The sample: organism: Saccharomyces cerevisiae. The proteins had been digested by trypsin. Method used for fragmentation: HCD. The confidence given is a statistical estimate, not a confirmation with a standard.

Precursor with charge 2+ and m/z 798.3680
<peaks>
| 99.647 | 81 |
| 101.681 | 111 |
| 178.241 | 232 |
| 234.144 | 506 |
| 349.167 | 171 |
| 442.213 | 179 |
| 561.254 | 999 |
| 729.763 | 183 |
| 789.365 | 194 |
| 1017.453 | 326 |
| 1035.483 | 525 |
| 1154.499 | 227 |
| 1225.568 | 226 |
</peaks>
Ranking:
- SPSVAHNENVPDDSK (fairly high)
Modifications: none; Chemical formula: C65H102N20O27; Error: -0.6 ppm; Share of listed intensity explained: 80%; Bond coverage: 6 of 14
Matched peaks: y(2) (234.144) | y(3) (349.167) | y(5) (561.254) | precursor-H2O^2 (789.365) | y(9) (1017.453) | b(10) (1035.483) | y(10) (1154.499) | y(11) (1225.568)